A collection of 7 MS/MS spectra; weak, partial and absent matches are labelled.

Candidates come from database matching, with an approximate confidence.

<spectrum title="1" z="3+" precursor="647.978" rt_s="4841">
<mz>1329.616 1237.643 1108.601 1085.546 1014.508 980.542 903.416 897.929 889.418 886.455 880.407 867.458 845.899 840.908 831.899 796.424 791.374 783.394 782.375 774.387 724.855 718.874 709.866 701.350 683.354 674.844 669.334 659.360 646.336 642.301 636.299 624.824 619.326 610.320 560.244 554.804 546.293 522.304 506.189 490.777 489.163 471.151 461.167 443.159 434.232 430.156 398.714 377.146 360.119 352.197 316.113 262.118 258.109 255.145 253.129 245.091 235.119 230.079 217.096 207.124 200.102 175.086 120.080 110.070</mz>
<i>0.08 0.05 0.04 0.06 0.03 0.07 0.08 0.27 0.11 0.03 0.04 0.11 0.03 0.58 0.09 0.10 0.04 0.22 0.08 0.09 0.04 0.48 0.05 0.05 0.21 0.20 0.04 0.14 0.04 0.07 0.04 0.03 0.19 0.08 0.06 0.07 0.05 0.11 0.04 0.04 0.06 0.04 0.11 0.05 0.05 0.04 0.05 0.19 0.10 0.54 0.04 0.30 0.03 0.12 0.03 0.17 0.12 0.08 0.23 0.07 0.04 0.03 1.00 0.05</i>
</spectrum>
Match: FNDEAQQ(+0.98)QLAHHGLPHV (prob. 98%)
Chemical formula: C85H124N26O27
Bond coverage: 14 of 16
Neutral mass: 1940.912 Da
Order not fixed by the main ion series: G13-L14, H16-V17
Fragment ions:
110.07 → immonium H
120.08 → immonium F
200.10 → int(AQ)
207.12 → int(PH-CO)
230.08 → int(ND)
235.12 → int(PH)
245.09 → b2-NH3
255.15 → y2
258.11 → int(QQ(+0.98))
262.12 → b2
316.11 → int(DEA)
352.20 → y3
360.12 → b3-NH3
377.15 → b3
398.71 → y7^2
430.16 → int(NDEA)
434.23 → y8^2
489.16 → b4-NH3
490.78 → y9^2
506.19 → b4
522.30 → y5
546.29 → y10-NH3^2
554.80 → y10^2
619.33 → y11^2
642.30 → parent-NH3^3
659.36 → y6
674.84 → y12-NH3^2
683.35 → y12^2
718.87 → y13^2
774.39 → y14-H2O^2
783.39 → y14^2
796.42 → y7
831.90 → y15-H2O^2
840.91 → y15^2
867.46 → y8
889.42 → y16-NH3^2
897.93 → y16^2
980.54 → y9
1108.60 → y10
1237.64 → y11

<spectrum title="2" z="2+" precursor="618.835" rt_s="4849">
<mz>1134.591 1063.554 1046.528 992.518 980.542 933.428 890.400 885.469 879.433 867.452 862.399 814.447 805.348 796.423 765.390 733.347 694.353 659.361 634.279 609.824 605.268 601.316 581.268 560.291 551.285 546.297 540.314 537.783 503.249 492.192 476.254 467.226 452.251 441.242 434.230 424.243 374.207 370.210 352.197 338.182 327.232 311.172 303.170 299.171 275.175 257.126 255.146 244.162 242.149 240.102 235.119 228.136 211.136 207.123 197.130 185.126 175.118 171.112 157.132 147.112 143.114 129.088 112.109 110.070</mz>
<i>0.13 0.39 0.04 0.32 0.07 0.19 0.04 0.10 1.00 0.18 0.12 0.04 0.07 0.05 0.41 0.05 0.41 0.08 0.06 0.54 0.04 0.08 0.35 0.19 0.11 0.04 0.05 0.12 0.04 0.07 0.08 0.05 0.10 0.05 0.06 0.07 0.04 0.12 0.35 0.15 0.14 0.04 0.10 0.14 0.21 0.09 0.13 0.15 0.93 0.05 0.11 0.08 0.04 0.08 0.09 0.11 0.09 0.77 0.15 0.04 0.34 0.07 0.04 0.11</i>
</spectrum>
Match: QQLAHHGLPHV (prob. 99%)
Chemical formula: C55H85N19O14
Bond coverage: 7 of 10
Neutral mass: 1235.655 Da
Order not fixed by the main ion series: H6-L8
Fragment ions:
110.07 → immonium H
240.10 → b2-NH3
255.15 → y2
257.13 → b2
352.20 → y3
370.21 → b3
434.23 → y8^2
441.24 → b4
546.30 → y10-NH3^2
551.29 → b10-H2O^2
560.29 → b10^2
609.82 → parent-H2O^2
659.36 → y6
796.42 → y7
867.45 → y8
885.47 → b8
980.54 → y9

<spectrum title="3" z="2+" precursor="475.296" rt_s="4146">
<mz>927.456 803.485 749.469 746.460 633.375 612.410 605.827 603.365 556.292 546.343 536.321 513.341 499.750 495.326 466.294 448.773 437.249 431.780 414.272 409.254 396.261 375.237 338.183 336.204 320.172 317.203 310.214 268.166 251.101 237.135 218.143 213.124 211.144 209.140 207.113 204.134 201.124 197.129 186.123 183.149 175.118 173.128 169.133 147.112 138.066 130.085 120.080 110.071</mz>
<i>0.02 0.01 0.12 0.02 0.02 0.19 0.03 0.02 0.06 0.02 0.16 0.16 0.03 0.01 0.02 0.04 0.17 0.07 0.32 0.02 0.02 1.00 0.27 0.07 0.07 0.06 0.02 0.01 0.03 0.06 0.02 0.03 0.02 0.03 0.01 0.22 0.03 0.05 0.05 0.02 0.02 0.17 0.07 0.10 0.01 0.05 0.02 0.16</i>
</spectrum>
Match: SLHVVPLGK (prob. 50%); else SLHVVPIGK (prob. 50%)
Leucine and isoleucine cannot be told apart here.
Neutral mass: 948.577 Da
Fragment ions (best match):
110.07 → immonium H
130.09 → y1-NH3
147.11 → y1
169.13 → int(VP-CO)
173.13 → a2
183.15 → int(PL-CO)
186.12 → y2-H2O
197.13 → int(VP)
201.12 → b2
204.13 → y2
209.14 → int(HV-CO)
211.14 → int(PL)
237.14 → int(HV)
268.17 → int(PLG)
310.21 → int(VPL)
320.17 → b3-H2O
336.20 → int(HVV)
338.18 → b3
375.24 → y7^2
396.26 → y4-H2O
409.25 → a4
414.27 → y4
431.78 → y8^2
437.25 → b4
466.29 → parent-H2O^2
513.34 → y5
536.32 → b5
612.41 → y6
633.38 → b6
746.46 → b7
749.47 → y7
803.49 → b8

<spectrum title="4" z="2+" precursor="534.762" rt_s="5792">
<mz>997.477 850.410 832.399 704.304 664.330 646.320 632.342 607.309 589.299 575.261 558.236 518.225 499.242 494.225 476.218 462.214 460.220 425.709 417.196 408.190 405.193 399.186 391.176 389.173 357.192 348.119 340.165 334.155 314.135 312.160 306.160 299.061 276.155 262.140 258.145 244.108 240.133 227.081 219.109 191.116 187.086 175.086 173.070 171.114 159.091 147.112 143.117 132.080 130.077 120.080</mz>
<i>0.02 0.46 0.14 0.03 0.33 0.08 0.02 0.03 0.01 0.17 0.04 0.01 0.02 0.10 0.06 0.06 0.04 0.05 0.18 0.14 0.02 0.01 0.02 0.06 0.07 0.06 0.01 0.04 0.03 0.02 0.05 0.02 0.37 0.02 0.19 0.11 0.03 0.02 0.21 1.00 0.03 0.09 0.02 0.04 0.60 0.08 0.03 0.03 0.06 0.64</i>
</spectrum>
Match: AFWGIW(+31.99)EK (prob. 90%)
Chemical formula: C53H69N11O13
Bond coverage: 7 of 7
Neutral mass: 1067.509 Da
Order not fixed by the main ion series: none
Fragment ions:
120.08 → immonium F
143.12 → int(GI-CO)
147.11 → y1
159.09 → immonium W
171.11 → int(GI)
191.12 → a2
244.11 → int(WG)
258.15 → y2-H2O
276.16 → y2
306.16 → int(FW-CO)
334.16 → int(FW)
348.12 → int(W(+31.99)E)
357.19 → int(WGI)
391.18 → int(FWG)
405.19 → b3
417.20 → y6-NH3^2
425.71 → y6^2
462.21 → b4
476.22 → y3-H2O
494.23 → y3
499.24 → y7^2
518.23 → int(GIW(+31.99)E)
575.26 → int(WGIW(+31.99))
589.30 → y4-H2O
607.31 → y4
646.32 → y5-H2O
664.33 → y5
832.40 → y6-H2O
850.41 → y6
997.48 → y7

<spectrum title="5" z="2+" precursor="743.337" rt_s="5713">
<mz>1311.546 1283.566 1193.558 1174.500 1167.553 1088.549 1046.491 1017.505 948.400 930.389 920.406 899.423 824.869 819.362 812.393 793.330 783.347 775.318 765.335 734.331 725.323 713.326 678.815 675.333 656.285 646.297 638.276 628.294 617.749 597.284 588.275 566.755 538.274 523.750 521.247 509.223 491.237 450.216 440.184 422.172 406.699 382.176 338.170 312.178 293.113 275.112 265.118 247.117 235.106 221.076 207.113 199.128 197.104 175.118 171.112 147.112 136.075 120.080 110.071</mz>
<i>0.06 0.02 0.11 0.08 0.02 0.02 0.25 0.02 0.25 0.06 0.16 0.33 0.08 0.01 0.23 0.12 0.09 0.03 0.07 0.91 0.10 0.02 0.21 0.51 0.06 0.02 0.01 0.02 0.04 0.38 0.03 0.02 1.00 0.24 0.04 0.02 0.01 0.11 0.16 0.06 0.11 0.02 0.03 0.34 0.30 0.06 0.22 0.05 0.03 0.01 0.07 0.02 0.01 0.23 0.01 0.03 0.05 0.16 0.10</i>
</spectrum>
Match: EYFFSHHPEHR (prob. 99%)
Chemical formula: C69H88N20O18
Bond coverage: 9 of 10
Neutral mass: 1484.659 Da
Order not fixed by the main ion series: P8-E9
Fragment ions:
110.07 → immonium H
120.08 → immonium F
136.08 → immonium Y
175.12 → y1
207.11 → int(FS-CO)
235.11 → int(FS)
265.12 → a2
293.11 → b2
312.18 → y2
338.17 → y5^2
382.18 → int(FFS)
406.70 → y6^2
422.17 → b3-H2O
440.18 → b3
450.22 → y7^2
509.22 → int(FSHH)
521.25 → y4-NH3
523.75 → y8^2
538.27 → y4
588.28 → y9-H2O^2
597.28 → y9^2
656.29 → b10^2
675.33 → y5
678.82 → y10^2
734.33 → parent-H2O^2
793.33 → b6-H2O
812.39 → y6
899.42 → y7
920.41 → a7
930.39 → b7-H2O
948.40 → b7
1046.49 → y8
1174.50 → b9
1193.56 → y9
1283.57 → a10
1311.55 → b10

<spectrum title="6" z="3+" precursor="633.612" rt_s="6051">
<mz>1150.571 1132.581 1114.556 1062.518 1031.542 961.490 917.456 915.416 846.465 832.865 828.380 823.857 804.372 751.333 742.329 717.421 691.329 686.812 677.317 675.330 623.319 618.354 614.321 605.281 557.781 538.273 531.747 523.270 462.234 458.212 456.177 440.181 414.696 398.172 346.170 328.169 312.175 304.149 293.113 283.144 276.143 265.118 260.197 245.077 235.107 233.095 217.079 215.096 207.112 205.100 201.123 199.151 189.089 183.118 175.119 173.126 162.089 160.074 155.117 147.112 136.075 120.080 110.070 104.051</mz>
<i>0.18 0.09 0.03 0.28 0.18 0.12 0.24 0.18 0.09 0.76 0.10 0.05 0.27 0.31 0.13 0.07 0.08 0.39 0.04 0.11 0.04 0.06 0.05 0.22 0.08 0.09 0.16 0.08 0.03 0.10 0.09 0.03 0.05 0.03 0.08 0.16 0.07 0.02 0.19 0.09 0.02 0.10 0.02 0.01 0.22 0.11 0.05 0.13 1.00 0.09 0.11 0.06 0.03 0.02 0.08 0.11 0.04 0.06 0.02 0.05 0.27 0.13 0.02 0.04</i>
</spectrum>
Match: SFYEYFFSHH(+15.99)PEHR (prob. 70%); else SFYEYFFSH(+15.99)HPEHR (prob. 10%); else SFYEYFFSHHP(+15.99)EHR (prob. 5%)
Too few site-determining ions to place the modification firmly.
Neutral mass: 1897.814 Da
Fragment ions (best match):
110.07 → immonium H
120.08 → immonium F
136.08 → immonium Y
175.12 → y1
207.11 → a2
235.11 → b2
265.12 → int(YE-CO)
293.11 → int(YE)
312.18 → y2
346.17 → y5^2
398.17 → b3
414.70 → y6^2
440.18 → int(FYE)
456.18 → int(YEY)
458.21 → y7^2
531.75 → y8^2
538.27 → y4
605.28 → y9^2
686.81 → y10^2
691.33 → y5
742.33 → y11-H2O^2
751.33 → y11^2
823.86 → y12-H2O^2
828.38 → y6
832.87 → y12^2
915.42 → y7

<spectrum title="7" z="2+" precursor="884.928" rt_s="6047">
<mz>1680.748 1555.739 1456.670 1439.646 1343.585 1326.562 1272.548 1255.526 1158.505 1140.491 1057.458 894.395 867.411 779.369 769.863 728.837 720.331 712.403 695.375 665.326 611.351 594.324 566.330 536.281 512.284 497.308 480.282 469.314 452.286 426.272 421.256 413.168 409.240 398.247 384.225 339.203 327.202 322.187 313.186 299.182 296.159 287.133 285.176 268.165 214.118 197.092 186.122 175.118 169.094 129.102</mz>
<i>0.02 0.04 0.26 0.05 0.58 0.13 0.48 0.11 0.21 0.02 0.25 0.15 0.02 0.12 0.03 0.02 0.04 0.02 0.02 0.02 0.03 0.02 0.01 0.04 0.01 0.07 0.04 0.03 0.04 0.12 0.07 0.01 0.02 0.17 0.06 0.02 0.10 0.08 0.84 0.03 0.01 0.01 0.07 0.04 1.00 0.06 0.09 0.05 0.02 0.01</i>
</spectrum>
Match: VNVLANTYDNEDVFR (prob. 99%)
Chemical formula: C77H117N21O27
Bond coverage: 13 of 14
Neutral mass: 1767.841 Da
Order not fixed by the main ion series: V1-N2
Fragment ions:
175.12 → y1
186.12 → a2
197.09 → b2-NH3
214.12 → b2
287.13 → int(ANT)
296.16 → b3-NH3
313.19 → b3
322.19 → y2
327.20 → int(NVL)
409.24 → b4-NH3
421.26 → y3
426.27 → b4
469.31 → a5
480.28 → b5-NH3
497.31 → b5
536.28 → y4
594.32 → b6-NH3
611.35 → b6
665.33 → y5
695.38 → b7-NH3
712.40 → b7
720.33 → y12-NH3^2
728.84 → y12^2
769.86 → y13-NH3^2
779.37 → y6
894.40 → y7
1057.46 → y8
1140.49 → y9-H2O
1158.51 → y9
1255.53 → y10-NH3
1272.55 → y10
1326.56 → y11-NH3
1343.59 → y11
1439.65 → y12-NH3
1456.67 → y12
1555.74 → y13

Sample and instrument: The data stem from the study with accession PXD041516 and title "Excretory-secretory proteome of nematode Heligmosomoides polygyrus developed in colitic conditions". organism=Heligmosomoides polygyrus bakeri. The digestion used trypsin. Instrument = LTQ Orbitrap Elite.